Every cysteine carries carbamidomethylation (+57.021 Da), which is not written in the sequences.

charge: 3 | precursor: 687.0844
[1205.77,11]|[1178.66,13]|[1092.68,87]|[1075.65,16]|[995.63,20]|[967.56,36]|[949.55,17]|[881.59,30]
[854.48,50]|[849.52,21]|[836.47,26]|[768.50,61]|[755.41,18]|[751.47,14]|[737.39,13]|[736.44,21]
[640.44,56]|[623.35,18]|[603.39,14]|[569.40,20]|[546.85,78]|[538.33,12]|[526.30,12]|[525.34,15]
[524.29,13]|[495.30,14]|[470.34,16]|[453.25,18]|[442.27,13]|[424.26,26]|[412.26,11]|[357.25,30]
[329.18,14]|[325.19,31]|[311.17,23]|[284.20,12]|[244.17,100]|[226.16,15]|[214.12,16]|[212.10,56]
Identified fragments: 244.17 is y2; 357.25 is y3; 470.34 is y4; 569.40 is y5; 640.44 is y6; 768.50 is y7; 881.59 is y8; 995.63 is y9; 1092.68 is y10; 546.85 is y10(2+); 1205.77 is y11; 603.39 is y11(2+); 329.18 is b4; 442.27 is b5; 755.41 is b9; 854.48 is b10; 967.56 is b11; 1178.66 is b13; 226.16 is y2-H2O; 751.47 is y7-NH3; 1075.65 is y10-NH3; 538.33 is y10-NH3(2+); 311.17 is b4-H2O; 424.26 is b5-H2O; 495.30 is b6-H2O; 623.35 is b7-H2O; 836.47 is b10-H2O; 949.55 is b11-H2O; 212.10 is internal PN; 214.12 is internal GGV; 284.20 is internal AVL; 325.19 is internal LPN; 412.26 is internal IQAV; 453.25 is internal PNIQ; 524.29 is internal PNIQA
Possible peptides:
- GGITIAQGGVLPNIQAVLLPK [0.99]
Elemental formula: C94H163N25O26; Theoretical neutral mass: 2058.2201 Da; Mass error: +5.5 ppm; Backbone bonds with an ion: 13 of 20; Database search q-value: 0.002; Neutral mass: 2058.231 Da; Specificity: one end was not made by the enzyme; Stretches of unproven order: G1-T4, A6-G9, P20-K21

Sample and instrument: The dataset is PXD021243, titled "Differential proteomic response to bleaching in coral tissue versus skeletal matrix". Recorded for this sample: organism: Montipora capitata; material: skeletal matrix; treatment: non-bleached. Digestion: trypsin. Fragmentation by HCD; spectra measured on Q Exactive.